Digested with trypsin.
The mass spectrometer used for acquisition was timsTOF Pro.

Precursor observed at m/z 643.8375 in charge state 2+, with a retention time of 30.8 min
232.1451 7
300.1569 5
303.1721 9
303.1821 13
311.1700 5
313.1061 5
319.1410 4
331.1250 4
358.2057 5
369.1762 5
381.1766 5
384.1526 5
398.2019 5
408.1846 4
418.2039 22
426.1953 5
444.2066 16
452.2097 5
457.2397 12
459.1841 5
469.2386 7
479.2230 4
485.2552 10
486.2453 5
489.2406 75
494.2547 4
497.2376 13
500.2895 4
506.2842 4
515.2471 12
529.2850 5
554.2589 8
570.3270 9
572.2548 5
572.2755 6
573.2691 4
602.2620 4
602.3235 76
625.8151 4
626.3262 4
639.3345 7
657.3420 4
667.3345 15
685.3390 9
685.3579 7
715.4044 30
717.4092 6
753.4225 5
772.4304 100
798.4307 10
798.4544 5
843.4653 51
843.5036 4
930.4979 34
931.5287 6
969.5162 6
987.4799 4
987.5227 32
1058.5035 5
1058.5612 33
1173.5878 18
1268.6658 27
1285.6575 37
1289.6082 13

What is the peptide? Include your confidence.
LDAGSAGLIADAGR, near certain

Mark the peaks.
y8 (772.4304), y6 (602.3235), y5 (489.2406), y9 (843.4653), y10 (930.4979), y12 (1058.5612), y11 (987.5227), y7 (715.4044), y4 (418.2039), y13 (1173.5878), b5 (444.2066), b8-H2O (667.3345), y3 (303.1821), b6-H2O (497.2376), y10-NH3²⁺ (457.2397), b6 (515.2471), y11-H2O²⁺ (485.2552), b9 (798.4307), b7-H2O (554.2589), b8 (685.3579), y2 (232.1451), y11-H2O (969.5162), b7 (572.2755), b5-H2O (426.1953), y7²⁺ (358.2057), b3 (300.1569), y11²⁺ (494.2547), DAGS internal (331.1250)

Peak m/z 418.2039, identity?
m/z 418.2039, ion y4, the last 4 residues (DAGR), charge 1+.

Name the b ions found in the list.
b3, b5, b6, b7, b8 and b9.